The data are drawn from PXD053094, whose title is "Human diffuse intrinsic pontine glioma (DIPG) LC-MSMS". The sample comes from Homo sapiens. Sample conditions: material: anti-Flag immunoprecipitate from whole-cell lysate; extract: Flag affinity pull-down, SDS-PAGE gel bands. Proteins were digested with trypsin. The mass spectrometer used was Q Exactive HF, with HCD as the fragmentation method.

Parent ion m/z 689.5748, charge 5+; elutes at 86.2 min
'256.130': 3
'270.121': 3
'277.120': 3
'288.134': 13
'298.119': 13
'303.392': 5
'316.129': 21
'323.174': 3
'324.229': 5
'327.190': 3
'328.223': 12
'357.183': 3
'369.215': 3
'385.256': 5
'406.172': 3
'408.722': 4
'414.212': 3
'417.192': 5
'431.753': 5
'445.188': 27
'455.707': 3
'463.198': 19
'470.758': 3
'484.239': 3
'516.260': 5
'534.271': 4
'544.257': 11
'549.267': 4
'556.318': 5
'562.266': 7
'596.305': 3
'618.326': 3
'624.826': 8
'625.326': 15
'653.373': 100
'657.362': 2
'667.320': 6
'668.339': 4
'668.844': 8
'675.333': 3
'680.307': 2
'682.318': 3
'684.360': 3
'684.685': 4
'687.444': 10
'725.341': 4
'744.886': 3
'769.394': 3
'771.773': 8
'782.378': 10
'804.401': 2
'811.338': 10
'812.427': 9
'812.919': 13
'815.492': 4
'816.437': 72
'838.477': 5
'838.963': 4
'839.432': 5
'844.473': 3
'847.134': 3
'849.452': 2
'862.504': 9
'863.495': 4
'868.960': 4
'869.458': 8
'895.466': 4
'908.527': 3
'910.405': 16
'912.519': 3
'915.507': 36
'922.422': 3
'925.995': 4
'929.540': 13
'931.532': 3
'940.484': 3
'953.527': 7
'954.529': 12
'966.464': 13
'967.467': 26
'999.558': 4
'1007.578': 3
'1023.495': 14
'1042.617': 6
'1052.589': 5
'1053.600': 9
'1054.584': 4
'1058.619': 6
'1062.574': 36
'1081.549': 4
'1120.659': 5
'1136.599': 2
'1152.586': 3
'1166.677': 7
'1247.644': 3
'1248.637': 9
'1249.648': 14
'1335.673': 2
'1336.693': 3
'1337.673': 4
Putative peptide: AAAAPAATTATPPPEGAPPQPGVHNLPVPTLFGTVK
Match confidence: 60%
Also possible: something unlisted 40%
Precursor neutral mass: 3442.838 Da
Fragment annotation:
y8++ 431.753
b8 625.326
y16++ 838.477
y25+++ 849.452
y8 862.504
y19++ 999.558
y21-H2O++ 1054.584
y10 1058.619